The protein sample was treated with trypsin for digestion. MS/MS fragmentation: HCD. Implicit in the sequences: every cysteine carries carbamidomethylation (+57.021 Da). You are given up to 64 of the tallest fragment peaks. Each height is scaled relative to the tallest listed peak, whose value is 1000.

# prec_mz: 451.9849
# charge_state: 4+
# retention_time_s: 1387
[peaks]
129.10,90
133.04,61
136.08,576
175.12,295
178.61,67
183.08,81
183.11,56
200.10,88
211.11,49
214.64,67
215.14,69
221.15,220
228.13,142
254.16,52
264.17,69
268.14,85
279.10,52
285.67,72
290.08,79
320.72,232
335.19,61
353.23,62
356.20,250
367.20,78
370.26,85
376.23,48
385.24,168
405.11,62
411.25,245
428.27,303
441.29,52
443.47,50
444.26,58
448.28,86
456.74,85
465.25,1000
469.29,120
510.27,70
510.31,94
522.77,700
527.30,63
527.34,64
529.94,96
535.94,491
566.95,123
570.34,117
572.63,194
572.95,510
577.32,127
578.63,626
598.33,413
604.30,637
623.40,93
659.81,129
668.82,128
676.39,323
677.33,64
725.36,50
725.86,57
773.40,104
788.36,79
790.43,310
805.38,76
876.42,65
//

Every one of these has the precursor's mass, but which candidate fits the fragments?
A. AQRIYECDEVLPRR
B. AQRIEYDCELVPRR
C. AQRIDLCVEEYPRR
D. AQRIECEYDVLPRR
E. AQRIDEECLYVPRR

B

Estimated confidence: 99%
Peak annotations: C(cam) immonium 133.04; Y immonium 136.08; y1 175.12; b3²⁺ 178.61; b2-NH3 183.08; b2 200.10; y3²⁺ 214.64; int. PR 254.16; y4²⁺ 264.17; int. YD 279.10; int. CE 290.08; y5²⁺ 320.72; int. VPR 353.23; b3 356.20; y6-H2O²⁺ 376.23; y6²⁺ 385.24; int. DCE 405.11; y3-NH3 411.25; y3 428.27; a4 441.29; y7-NH3²⁺ 456.74; y7²⁺ 465.25; b4 469.29; y4-NH3 510.31; y8²⁺ 522.77; y4 527.34; y12³⁺ 535.94; a5 570.34; y13³⁺ 578.63; b5 598.33; y9²⁺ 604.30; y5-NH3 623.40; y10-H2O²⁺ 659.81; y10²⁺ 668.82; y11²⁺ 725.36; y11²⁺ M+1 725.86; b7 876.42